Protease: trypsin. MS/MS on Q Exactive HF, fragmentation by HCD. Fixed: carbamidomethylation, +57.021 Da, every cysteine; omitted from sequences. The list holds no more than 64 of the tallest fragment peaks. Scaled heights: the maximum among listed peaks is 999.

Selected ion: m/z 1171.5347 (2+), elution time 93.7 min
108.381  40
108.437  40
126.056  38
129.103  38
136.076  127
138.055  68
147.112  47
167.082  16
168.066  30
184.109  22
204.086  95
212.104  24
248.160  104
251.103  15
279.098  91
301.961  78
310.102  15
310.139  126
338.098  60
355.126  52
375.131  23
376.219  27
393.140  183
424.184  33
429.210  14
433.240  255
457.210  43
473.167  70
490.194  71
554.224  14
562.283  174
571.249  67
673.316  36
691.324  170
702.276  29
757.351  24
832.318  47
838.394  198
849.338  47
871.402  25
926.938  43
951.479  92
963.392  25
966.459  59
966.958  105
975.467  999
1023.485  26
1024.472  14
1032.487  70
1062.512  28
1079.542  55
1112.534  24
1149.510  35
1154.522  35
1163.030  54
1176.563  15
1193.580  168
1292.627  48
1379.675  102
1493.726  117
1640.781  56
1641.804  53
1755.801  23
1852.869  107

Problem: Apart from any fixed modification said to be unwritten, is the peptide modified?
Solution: No, none.

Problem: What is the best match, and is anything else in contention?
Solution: YDNPPDFNSVNQLFEEGQTK (confidence 99%)

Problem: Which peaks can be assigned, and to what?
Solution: {"y17^2+": 975.47, "y4": 433.24, "y7": 838.39, "b3": 393.14, "y5": 562.28, "y6": 691.32, "y10": 1193.58, "Imm-Y": 136.08, "internal PPD": 310.14, "y13": 1493.73, "y16": 1852.87, "y17-NH3^2+": 966.96, "y2": 248.16, "y12": 1379.68, "y8": 951.48, "b2": 279.10, "b4": 490.19, "b4-NH3": 473.17, "y18^2+": 1032.49, "internal PPDFN": 571.25, "y17-H2O^2+": 966.46, "y14": 1640.78, "y9": 1079.54, "precursor-NH3^2+": 1163.03, "b7-NH3": 832.32, "y1": 147.11, "b7": 849.34, "y16^2+": 926.94, "internal PPDF": 457.21, "y1-H2O": 129.10, "y6-H2O": 673.32, "internal DNPP": 424.18, "b6": 702.28, "y9-NH3": 1062.51, "y3": 376.22, "y18-H2O^2+": 1023.49, "b8": 963.39, "internal NP": 212.10, "b3-H2O": 375.13, "y15": 1755.80, "internal NP-CO": 184.11, "y10-NH3": 1176.56, "a2": 251.10, "internal SVNQ": 429.21}

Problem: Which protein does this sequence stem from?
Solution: F9K20.18 protein (F9K20.18, Q9ZV96), residues 62 to 81; it is shared, with other genes numbering 2.

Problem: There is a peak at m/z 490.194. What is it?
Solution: m/z 490.194 is b4: the first 4 residues (YDNP), charge 1+.